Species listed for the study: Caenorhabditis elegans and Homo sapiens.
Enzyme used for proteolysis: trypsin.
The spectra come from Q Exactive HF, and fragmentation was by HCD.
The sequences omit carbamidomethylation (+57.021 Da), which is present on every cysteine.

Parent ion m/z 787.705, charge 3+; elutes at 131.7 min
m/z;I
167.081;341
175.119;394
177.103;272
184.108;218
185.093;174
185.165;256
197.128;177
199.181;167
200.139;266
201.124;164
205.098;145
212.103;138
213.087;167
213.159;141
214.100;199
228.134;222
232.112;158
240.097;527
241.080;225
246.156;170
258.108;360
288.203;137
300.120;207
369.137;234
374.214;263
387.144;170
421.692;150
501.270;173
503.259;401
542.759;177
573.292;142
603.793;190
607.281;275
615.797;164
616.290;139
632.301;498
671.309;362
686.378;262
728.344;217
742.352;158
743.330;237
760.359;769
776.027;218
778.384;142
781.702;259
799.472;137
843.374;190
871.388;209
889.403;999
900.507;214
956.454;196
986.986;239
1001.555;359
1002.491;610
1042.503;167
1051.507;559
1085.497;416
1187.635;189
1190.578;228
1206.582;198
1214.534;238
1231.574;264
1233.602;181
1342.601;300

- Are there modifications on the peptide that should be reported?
  Nope.

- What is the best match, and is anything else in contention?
  QMETVRDLEEQLEQEEQAR (0.99)

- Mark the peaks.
  889.403: y7, 760.359: y6, 1002.491: y8, 1051.507: y17 2+, 240.097: EQ-H2O internal, 632.301: y5, 1085.497: b9-NH3, 503.259: y4, 175.119: y1, 671.309: b11-H2O 2+, 258.108: EQ internal, 1342.601: b11-NH3, 607.281: b10-H2O 2+, 1231.574: b10, 374.214: y3, 781.702: precursor-H2O 3+, 986.986: y16 2+, 1214.534: b10-NH3, 743.330: y6-NH3, 728.344: b6-NH3, 871.388: y7-H2O, 956.454: b8-NH3, 843.374: b7-NH3, 542.759: b9-H2O 2+, 246.156: y2, 1042.503: y17-H2O 2+, 201.124: TV internal, 232.112: a2, 742.352: y6-H2O, 421.692: b7-H2O 2+, 616.290: b10 2+

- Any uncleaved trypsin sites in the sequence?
  1, on the C-terminal side of R6.